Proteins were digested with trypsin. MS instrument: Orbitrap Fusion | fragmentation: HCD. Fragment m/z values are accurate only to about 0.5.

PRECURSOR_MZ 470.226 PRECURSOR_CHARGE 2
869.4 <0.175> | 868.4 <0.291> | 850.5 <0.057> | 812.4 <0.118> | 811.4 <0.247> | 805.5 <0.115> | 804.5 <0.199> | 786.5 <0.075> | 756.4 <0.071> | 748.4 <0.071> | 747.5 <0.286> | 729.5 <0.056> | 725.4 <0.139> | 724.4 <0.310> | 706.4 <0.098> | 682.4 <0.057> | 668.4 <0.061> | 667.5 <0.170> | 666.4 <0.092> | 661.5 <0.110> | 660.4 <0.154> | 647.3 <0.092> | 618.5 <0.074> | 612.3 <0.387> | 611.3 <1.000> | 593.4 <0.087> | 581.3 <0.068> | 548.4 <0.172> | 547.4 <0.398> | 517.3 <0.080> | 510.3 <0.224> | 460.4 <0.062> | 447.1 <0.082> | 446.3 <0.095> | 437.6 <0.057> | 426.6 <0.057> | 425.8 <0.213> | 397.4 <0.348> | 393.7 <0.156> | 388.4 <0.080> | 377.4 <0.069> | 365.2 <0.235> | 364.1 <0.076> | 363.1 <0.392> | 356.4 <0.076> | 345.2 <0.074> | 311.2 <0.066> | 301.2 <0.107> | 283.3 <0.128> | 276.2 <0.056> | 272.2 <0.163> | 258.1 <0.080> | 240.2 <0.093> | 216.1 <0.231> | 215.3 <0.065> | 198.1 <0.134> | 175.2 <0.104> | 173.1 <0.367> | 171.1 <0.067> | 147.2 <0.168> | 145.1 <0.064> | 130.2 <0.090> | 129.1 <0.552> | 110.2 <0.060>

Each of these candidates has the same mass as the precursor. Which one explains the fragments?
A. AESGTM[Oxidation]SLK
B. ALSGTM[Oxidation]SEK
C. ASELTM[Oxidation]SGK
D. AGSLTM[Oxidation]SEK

D

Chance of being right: 0.99
Ions assigned:
147.2  y1
276.2  y2
363.1  y3
510.3  y4
611.3  y5
724.4  y6
811.4  y7
868.4  y8
129.1  b2
216.1  b3
345.2  y3-18
706.4  y6-18
850.5  y8-18
198.1  b3-18
311.2  b4-18
301.2  a4
364.1  y3 isotope
612.3  y5 isotope
725.4  y6 isotope
812.4  y7 isotope
869.4  y8 isotope